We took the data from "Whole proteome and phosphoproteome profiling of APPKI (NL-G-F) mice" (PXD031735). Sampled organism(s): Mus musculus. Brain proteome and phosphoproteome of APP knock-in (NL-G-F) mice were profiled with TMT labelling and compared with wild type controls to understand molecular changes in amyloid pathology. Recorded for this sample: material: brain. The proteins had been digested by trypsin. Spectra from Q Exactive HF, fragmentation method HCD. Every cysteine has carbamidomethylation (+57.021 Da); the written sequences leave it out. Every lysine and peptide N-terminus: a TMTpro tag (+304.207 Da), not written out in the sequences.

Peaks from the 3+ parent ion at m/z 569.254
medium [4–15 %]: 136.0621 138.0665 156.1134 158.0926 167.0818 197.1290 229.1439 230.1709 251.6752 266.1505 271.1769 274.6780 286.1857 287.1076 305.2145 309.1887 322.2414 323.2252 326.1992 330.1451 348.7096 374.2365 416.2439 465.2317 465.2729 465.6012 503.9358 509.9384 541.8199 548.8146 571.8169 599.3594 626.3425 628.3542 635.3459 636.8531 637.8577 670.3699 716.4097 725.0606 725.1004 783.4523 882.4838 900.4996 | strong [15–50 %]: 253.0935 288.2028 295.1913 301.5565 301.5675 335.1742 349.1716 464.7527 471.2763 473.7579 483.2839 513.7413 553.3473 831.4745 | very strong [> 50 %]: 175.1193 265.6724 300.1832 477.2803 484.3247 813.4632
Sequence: S(+79.97)RS(+79.97)PYS(+79.97)PVLR [99%]
Monoisotopic mass: 1704.7363 Da
Bond coverage: 3 of 9
Source protein: Cyclin-dependent kinase 13 (Cdk13, Q69ZA1)
Protein positions: 396-405
Observed mass: 1704.740 Da
Stretches of unproven order: S1-S6, P7-V8
Fragment ions:
mz,ion
158.09,y1-NH3
175.12,y1
265.67,b2-H3PO4²⁺
271.18,y2-NH3
288.20,y2
305.21,cleaved tag
349.17,b3-H3PO4²⁺
484.32,y4
553.35,y5-H3PO4
716.41,y6-H3PO4
813.46,y7-H3PO4